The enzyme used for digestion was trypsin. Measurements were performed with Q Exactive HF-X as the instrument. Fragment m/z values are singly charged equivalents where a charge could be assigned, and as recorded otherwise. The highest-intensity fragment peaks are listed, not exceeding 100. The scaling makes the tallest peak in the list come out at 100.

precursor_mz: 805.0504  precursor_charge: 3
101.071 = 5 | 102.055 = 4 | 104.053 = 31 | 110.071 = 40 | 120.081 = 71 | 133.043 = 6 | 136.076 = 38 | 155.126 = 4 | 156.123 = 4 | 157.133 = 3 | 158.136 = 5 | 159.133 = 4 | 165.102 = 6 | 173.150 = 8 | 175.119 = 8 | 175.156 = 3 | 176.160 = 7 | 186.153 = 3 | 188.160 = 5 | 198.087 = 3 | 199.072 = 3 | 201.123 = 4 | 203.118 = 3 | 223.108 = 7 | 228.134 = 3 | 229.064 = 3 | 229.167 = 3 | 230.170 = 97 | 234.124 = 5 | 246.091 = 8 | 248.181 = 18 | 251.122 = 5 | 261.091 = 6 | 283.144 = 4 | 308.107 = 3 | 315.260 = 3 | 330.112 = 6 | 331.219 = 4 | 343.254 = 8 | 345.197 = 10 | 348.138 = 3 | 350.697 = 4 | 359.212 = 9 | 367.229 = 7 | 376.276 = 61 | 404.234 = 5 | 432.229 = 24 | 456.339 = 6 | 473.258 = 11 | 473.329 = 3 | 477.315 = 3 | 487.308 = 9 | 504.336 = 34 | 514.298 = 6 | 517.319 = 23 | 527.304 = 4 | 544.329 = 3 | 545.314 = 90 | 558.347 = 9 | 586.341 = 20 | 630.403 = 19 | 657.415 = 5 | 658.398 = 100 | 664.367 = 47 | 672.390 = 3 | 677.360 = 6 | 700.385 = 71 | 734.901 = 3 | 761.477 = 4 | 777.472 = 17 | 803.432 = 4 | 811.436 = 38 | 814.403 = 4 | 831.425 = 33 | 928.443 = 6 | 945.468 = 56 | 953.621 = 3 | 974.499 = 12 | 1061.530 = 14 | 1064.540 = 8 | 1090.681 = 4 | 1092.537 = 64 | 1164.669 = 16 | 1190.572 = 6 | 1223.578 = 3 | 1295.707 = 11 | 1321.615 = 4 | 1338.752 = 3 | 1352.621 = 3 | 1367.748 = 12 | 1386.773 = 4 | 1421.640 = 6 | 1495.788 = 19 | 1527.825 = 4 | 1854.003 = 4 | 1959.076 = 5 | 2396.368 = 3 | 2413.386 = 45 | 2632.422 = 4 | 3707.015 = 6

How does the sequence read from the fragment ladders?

The precursor's neutral mass is 2412.129 Da, given m/z 805.0504 and charge 3+.

y-ion ladder, read starting at the C-terminus, from H2O plus a proton (19.018):
y1 376.276: +357.258 = K(+229.16)
y2 504.336: +128.060 = Q
y3 664.367: +160.031 = C(+57.02)
y4 811.436: +147.069 = F
y5 974.499: +163.063 = Y
y6 1061.530: +87.031 = S
y7 1190.572: +129.042 = E
y8 1321.615: +131.043 = M
Remaining mass between the last y ion and MH+: 1091.52 = residues left unassigned

The b ladder begins at 1.007 (a proton) and is read from the N-terminus:
b1 359.212: +358.205 = E with the terminal +229.16
b? 473.258: +114.046 = tentatively N, or G + G
b? 586.341: +113.083 = L/I
b? 700.385: +114.044 = N
b? 831.425: +131.040 = M
b? 945.468: +114.043 = N
b? 1092.537: +147.069 = F
b? 1223.578: +131.041 = M
b? 1352.621: +129.043 = E

The steps fix (tmt)-E<gap 114.046>LNMNFMESYFC(cam)QK(tmt), where a mass stands for residues that they leave open. L stands for leucine or isoleucine, which have the same mass.

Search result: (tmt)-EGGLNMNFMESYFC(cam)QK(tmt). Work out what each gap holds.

The gap of 114.046 is GG, calculated 114.043.
The peptide's calculated mass is 2412.132 Da.

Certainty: 99%
Ion assignments:
376.28 → y1
504.34 → y2
664.37 → y3
811.44 → y4
974.50 → y5
1061.53 → y6
1190.57 → y7
1321.62 → y8
359.21 → b1
473.26 → b3
586.34 → b4
700.39 → b5
831.43 → b6
945.47 → b7
1092.54 → b8
1223.58 → b9
1352.62 → b10
487.31 → y2-NH3
814.40 → b6-NH3
928.44 → b7-NH3
1421.64 → b11-H2O
331.22 → a1
558.35 → a4
672.39 → a5
803.43 → a6
1064.54 → a8
228.13 → LN internal
246.09 → NM internal
261.09 → ME internal
308.11 → FC(cam) internal
101.07 → immonium Q
102.06 → immonium E
104.05 → immonium M
120.08 → immonium F
133.04 → immonium C(cam)
136.08 → immonium Y
230.17 → whole tag